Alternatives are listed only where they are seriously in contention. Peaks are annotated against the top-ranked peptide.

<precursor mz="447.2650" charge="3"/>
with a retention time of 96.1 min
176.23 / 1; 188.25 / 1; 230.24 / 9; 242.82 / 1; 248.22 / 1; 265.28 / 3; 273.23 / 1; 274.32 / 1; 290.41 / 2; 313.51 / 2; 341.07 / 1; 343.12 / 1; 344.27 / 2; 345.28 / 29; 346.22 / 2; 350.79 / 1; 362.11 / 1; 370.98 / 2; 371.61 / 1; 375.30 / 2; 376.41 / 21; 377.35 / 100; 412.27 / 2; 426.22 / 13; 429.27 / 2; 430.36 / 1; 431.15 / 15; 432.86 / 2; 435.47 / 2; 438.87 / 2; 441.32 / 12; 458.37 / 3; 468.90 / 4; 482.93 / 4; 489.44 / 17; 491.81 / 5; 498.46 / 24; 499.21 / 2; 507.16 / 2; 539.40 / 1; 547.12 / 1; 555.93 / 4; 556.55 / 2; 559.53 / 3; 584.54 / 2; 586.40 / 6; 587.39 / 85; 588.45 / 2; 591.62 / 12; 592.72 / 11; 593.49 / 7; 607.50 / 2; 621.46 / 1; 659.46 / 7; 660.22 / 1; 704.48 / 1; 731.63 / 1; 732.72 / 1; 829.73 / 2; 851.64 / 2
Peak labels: 345.28 [b1] | 376.41 [y1] | 426.22 [b5^2+] | 458.37 [b2] | 482.93 [b6^2+] | 489.44 [y2] | 498.46 [y6^2+] | 559.53 [b3] | 851.64 [b5]
Putative peptide: [+229.1629]-DLTEYLK[+229.1629] - 70% or [+229.1629]-SIEEYLK[+229.1629] - 15%
The evidence is split between these peptides.
Precursor neutral mass: 1338.773 Da

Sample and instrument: Sample: Mus musculus. Conditions of this sample: strain: Diversity Outbred; material: heart; mixed in run: 10 mice of ages 6, 12 and 18 months, both sexes. Peptides were generated by digestion with trypsin. Tandem mass spectra were obtained on Orbitrap Fusion by means of CID fragmentation. Fragment masses are of low resolution, good to about 0.5 m/z.